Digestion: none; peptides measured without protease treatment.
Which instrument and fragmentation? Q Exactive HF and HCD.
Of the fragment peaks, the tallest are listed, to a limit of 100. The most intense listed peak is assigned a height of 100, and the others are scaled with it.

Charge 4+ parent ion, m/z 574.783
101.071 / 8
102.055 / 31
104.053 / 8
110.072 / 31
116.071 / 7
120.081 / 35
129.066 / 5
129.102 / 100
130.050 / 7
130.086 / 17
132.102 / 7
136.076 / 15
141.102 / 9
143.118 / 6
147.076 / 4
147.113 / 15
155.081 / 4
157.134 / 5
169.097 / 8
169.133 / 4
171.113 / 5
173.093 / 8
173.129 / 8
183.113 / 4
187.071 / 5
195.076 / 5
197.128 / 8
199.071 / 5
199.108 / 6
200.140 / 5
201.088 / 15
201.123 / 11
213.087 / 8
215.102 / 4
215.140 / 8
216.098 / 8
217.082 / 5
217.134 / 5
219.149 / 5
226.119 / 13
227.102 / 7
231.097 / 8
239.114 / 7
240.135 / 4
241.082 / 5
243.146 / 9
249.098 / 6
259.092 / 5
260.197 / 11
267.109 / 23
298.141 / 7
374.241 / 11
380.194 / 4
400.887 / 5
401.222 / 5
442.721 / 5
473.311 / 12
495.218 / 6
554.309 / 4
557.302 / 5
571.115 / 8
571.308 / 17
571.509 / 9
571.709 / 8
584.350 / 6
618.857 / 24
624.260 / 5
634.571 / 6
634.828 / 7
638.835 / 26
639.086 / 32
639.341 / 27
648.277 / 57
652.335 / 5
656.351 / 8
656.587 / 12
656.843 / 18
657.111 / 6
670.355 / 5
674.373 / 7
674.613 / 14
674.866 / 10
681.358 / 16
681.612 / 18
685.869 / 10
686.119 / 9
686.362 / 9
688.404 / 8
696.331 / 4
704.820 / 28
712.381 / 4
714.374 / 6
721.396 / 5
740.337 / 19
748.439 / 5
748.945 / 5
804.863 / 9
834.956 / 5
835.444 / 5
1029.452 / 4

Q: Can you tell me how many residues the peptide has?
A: 20 residues.

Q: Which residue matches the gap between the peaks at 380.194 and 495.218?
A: Peak-to-peak difference 115.024; matches aspartate (D), residue mass 115.027.

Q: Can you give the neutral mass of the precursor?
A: 2295.103 Da, obtained as 4 × (m/z − 1.00728).

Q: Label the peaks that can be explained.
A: imm. Q (101.071); imm. E (102.055); imm. H (110.072); y1 (132.102); a2 (239.114); b2-H2O (249.098); y2 (260.197); b2 (267.109); y3 (374.241); b3 (380.194); y4 (473.311); b4 (495.218); y5-NH3 (584.350); b5 (624.260); b11++ (648.277); y6 (688.404); b12++ (704.820); b13++ (740.337); b14++ (804.863)

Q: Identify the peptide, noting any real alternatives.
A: HELDEAEERADIAESQVNKL [confident, 99%]

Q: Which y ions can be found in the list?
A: y1, y2, y3, y4 and y6.

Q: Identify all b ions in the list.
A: b2, b3, b4, b5, b11, b12, b13 and b14.

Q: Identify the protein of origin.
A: Myosin heavy chain 7 isoform b (A0A1L5J2F8), residues 1879 to 1898.

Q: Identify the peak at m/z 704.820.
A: The ion at m/z 704.820 is b12++, corresponding to the first 12 residues (HELDEAEERADI), charge 2+.